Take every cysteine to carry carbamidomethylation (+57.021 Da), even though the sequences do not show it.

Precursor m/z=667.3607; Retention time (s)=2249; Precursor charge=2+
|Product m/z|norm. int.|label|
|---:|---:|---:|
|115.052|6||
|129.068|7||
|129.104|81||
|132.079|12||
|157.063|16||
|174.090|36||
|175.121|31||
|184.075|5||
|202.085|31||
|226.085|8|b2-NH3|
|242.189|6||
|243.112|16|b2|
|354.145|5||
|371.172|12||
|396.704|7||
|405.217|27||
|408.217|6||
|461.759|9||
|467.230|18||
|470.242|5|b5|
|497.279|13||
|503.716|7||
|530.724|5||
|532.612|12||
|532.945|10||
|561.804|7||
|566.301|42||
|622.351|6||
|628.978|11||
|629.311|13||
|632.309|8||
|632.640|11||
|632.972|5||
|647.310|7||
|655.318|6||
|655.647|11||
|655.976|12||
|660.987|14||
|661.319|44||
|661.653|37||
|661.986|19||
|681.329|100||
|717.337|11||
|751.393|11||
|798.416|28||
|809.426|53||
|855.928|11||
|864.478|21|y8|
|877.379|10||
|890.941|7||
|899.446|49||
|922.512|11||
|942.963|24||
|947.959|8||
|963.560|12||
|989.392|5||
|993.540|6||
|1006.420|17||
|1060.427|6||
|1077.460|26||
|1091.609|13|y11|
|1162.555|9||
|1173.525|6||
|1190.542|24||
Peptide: NQVAGTIVETSSK 0.60

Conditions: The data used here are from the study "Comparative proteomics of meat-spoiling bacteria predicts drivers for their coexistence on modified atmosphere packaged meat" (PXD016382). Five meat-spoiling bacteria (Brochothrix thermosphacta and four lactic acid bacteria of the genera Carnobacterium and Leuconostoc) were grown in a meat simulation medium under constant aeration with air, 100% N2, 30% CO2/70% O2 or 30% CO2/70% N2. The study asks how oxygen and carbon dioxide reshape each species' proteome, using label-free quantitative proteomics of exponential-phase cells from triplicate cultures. Recorded for this sample: material: bacterial cells; medium: meat simulation medium; time: exponential growth phase. The digestion used trypsin. Fragmentation by HCD; spectra measured on Q Exactive HF-X.